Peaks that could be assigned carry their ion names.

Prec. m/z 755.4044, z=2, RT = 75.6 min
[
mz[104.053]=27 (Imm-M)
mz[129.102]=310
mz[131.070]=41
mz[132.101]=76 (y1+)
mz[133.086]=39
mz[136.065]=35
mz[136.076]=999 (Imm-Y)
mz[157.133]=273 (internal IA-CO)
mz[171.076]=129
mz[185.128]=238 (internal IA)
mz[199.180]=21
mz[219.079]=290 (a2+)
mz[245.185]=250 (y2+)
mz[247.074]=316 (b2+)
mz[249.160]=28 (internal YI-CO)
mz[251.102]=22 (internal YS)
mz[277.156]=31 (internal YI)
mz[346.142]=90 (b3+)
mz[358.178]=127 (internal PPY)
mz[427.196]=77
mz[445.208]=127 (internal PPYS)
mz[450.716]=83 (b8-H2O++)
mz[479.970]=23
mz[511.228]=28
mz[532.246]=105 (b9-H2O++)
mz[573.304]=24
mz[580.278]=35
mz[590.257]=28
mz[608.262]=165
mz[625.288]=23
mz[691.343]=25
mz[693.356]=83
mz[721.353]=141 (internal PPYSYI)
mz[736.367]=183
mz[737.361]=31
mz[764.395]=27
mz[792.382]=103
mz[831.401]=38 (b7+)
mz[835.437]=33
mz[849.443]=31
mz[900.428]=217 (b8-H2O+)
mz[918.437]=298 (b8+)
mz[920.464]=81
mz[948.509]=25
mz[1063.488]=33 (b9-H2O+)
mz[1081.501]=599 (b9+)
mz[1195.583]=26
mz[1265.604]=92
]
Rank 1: DMVKPPYSYIALI
ID confidence: confident, 99%
Mods: none
Molecular formula: C72H112N14O19S
Calculated mass: 1508.7949 Da
Precursor mass error: -0.4 ppm
Share of listed intensity explained: 72%
Bond coverage: 7 of 12
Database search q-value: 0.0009
Organism: Homo sapiens
Observed mass: 1508.794 Da
Residues whose order the peaks leave open: D1-M2, K4-Y7, I10-A11

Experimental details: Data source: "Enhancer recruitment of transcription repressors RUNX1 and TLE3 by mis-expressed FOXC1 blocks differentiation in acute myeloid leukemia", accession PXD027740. Material from Homo sapiens was analysed. Sample details: clinical group: acute myeloid leukemia; treatment: FOXC1 antibody pull-down; extract: RIME immunoprecipitate. The enzyme used for digestion was trypsin. Instrument: Q Exactive (fragmentation by HCD).